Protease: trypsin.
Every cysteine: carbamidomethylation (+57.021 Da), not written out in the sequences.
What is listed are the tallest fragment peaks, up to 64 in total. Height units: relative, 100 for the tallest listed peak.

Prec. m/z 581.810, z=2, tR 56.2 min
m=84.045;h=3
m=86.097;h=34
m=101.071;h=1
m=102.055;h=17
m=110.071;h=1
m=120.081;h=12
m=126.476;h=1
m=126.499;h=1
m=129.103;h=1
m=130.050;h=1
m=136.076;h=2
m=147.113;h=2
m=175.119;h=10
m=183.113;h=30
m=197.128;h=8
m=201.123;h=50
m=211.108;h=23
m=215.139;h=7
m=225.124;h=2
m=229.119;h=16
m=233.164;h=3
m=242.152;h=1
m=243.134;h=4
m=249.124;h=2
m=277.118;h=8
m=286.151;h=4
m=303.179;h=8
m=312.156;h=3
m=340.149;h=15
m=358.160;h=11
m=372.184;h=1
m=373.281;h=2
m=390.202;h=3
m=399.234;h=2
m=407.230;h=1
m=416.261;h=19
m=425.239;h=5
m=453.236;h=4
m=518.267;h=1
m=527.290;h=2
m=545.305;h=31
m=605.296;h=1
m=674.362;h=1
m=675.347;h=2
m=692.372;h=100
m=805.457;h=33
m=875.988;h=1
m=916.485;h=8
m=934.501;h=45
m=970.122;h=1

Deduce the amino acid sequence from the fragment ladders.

Precursor m/z 581.810, charge 2+, neutral mass 1161.605 Da.

The y ions, taken from the C-terminus, build up from water plus a proton (19.018):
y1 175.119: +156.101 = R
y2 303.179: +128.060 = Q
y3 416.261: +113.082 = L/I
y4 545.305: +129.044 = E
y5 692.372: +147.067 = F
y6 805.457: +113.085 = L/I
y7 934.501: +129.044 = E
Remaining mass between the last y ion and MH+: 228.11 = a gap that fits D + L/I, or E + V, or M + P (order open)

b ladder as read from the N-terminus, with a proton (1.007) as the base:
b2 229.119: +228.112 = a gap that fits D + L/I, or E + V, or M + P (order open)
b3 358.160: +129.041 = E

That gives [228.112]ELFELQR; these steps do not settle the rest. Each L may be isoleucine.

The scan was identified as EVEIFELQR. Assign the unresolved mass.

- EV: calculated 228.111, observed 228.112
The whole peptide comes to 1161.603 Da, against 1161.605 measured.

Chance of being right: 99%
Annotated peaks: E-H2O immonium (84.045), L/I immonium (86.097), Q immonium (101.071), a1 (102.055), F immonium (120.081), y1 (175.119), a2 (201.123), b2-H2O (211.108), EI-CO internal (215.139), EI-H2O internal (225.124), b2 (229.119), LQ internal (242.152), EI internal (243.134), FE-CO internal (249.124), FE internal (277.118), y2-NH3 (286.151), y2 (303.179), b3-H2O (340.149), b3 (358.160), EIF internal (390.202), y3-NH3 (399.234), y3 (416.261), b4-H2O (453.236), y4-H2O (527.290), y4 (545.305), y5-H2O (674.362), y5-NH3 (675.347), y5 (692.372), y6 (805.457), y7-H2O (916.485), y7 (934.501)